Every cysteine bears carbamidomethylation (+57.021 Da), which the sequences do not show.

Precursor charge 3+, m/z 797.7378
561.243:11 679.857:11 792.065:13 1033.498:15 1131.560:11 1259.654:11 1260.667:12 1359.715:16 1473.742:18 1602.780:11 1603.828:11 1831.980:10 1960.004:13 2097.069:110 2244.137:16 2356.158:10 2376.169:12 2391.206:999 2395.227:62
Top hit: FFHENLTIEKVDEILDLCR - 0.99
Mass error: -1.0 ppm
Bond coverage: 10 of 18
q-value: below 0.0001
Observed mass: 2390.192 Da
Peak labels: 1033.498 y(8), 1260.667 y(10), 1603.828 y(13), 1960.004 y(16), 2097.069 y(17), 2244.137 y(18), 561.243 b(4), 1131.560 b(9), 1259.654 b(10), 679.857 b(11)(2+), 1473.742 b(12), 1602.780 b(13), 792.065 precursor-NH3(3+), 2391.206 precursor

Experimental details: Sample: Chryseobacterium nematophagum. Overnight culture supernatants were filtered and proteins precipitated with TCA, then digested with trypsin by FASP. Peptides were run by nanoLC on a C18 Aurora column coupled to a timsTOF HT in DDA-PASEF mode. The sample: material: culture supernatant (secreted proteins); genotype: wild type; time: overnight culture; extract: TCA precipitation. Digested with trypsin. The instrument was timsTOF HT.